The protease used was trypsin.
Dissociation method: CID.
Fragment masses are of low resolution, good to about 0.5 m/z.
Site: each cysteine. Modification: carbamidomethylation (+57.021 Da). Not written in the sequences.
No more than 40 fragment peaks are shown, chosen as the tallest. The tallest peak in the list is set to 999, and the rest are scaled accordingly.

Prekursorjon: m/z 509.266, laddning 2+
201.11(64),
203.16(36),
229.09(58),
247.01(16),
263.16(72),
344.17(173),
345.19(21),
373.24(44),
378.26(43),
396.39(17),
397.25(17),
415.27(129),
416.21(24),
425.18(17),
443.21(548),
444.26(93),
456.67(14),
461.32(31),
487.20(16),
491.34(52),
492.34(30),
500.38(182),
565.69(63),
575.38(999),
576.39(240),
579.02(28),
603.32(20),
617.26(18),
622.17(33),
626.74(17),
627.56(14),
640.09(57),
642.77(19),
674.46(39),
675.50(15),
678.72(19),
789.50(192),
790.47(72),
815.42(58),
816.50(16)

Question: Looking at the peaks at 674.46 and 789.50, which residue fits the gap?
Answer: The step is 115.04; aspartate (D) has residue mass 115.03 and matches it.

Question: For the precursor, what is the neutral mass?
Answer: (m/z − 1.00728) × 2 = 1016.517 Da.

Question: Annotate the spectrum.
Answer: 203.16 = y2 +PS, 575.38 = y5 +PFK, 674.46 = y6 +V, 789.50 = y7 +D, 229.09 = b2 +DI, 344.17 = b3 +D, 443.21 = b4 +V, 815.42 = b7 +PFK, 461.32 = y4-NH3, 201.11 = a2, 415.27 = a4, 500.38 = prec-H2O²⁺, 444.26 = b4 iso1, 576.39 = y5 iso1, 675.50 = y6 iso1, 790.47 = y7 iso1, 816.50 = b7 iso1

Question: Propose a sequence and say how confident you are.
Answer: DIDVPFKPS - 99%

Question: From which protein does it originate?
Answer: Aconitate hydratase A (citB, P09339), residues 83 to 91.